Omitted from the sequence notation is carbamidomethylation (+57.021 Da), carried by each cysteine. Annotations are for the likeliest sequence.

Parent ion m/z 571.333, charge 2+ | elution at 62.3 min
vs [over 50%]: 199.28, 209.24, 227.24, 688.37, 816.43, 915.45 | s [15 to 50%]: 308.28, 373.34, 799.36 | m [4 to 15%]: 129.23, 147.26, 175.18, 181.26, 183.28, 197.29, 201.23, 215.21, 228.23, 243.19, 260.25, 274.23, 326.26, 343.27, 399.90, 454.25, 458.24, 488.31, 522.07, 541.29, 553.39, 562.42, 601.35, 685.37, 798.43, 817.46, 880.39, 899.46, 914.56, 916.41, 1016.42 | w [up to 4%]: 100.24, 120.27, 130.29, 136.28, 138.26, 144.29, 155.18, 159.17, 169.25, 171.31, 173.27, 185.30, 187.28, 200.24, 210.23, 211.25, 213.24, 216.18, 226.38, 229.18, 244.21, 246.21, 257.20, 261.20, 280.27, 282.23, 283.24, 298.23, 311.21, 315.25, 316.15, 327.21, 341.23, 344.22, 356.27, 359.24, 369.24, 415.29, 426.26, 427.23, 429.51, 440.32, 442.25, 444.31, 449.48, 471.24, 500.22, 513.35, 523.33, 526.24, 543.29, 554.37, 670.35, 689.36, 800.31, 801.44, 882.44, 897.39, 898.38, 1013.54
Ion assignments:
175.18  y1
274.23  y2
373.34  y3
488.31  y4
601.35  y5
688.37  y6
816.43  y7
915.45  y8
227.24  b2
326.26  b3
454.25  b4
541.29  b5
257.20  y2-NH3
356.27  y3-NH3
471.24  y4-NH3
670.35  y6-H2O
798.43  y7-H2O
799.36  y7-NH3
399.90  y7-H2O++
209.24  b2-H2O
308.28  b3-H2O
523.33  b5-H2O
199.28  a2
298.23  a3
426.26  a4
562.42  precursor-H2O++
689.36  y6 13C
800.31  y7-NH3 13C
817.46  y7 13C
916.41  y8 13C
Rank 1: [Delta:H(2)C(2)]-VTVQSLDVVR
P(correct): 0.85
Other candidates: none
Modifications: an acetaldehyde adduct on the N-terminus
Calculated monoisotopic mass: 1140.6503 Da
Cleavages seen: 8 of 9
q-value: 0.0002
Measured neutral mass: 1140.651 Da
Order not fixed by the main ion series: V1-T2

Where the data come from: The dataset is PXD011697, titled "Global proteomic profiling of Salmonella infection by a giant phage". Biological source: Salmonella phage SPN3US. Sample details: material: cells; medium: M9CA medium with glucose. The digestion used trypsin. Instrument for these spectra: Orbitrap Fusion Lumos. Fragment m/z values are accurate only to about 0.5.